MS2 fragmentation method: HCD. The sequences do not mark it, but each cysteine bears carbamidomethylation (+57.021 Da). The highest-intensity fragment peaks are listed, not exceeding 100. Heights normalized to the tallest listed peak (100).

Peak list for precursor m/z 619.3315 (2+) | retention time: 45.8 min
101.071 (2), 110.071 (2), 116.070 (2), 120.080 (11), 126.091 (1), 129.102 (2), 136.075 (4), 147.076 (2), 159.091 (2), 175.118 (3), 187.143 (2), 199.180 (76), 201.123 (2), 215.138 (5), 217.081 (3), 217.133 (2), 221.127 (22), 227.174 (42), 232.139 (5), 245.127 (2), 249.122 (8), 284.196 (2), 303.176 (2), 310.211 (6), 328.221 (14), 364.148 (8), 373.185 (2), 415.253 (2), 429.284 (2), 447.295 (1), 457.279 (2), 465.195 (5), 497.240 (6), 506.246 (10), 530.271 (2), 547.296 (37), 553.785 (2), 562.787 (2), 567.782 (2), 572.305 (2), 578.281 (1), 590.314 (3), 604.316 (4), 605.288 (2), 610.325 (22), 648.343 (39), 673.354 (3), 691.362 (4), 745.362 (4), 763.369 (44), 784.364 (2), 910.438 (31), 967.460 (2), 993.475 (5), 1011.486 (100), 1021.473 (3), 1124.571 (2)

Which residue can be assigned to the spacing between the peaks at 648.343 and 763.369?
The step is 115.026; aspartate (D) has residue mass 115.027 and matches it.

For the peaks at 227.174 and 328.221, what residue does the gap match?
Difference 101.047, in line with threonine (T) (residue mass 101.048).

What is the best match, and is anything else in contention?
{"LITFDTPFAGR": "99%"}

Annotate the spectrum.
mz,ion
120.08,imm. F
175.12,y1
187.14,internal IT-CO
199.18,a2
215.14,internal IT
217.08,internal DT
217.13,internal PF-CO
221.13,internal TF-CO
227.17,b2
232.14,y2
245.13,internal PF
249.12,internal TF
303.18,y3
310.21,b3-H2O
328.22,b3
364.15,internal TFD
373.19,y7-H2O++
457.28,b4-H2O
465.20,internal TFDT
497.24,y9-H2O++
506.25,y9++
530.27,y5-NH3
547.30,y5
553.79,y10-H2O++
562.79,y10++
572.31,b5-H2O
590.31,b5
610.33,parent-H2O++
648.34,y6
673.35,b6-H2O
691.36,b6
745.36,y7-H2O
763.37,y7
910.44,y8
993.48,y9-H2O
1011.49,y9
1124.57,y10

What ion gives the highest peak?
The peak at m/z 1011.486 belongs to y9, i.e. the last 9 residues (TFDTPFAGR), charge 1+.

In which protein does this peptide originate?
Biotinidase (BTD, P43251), residues 229 to 239.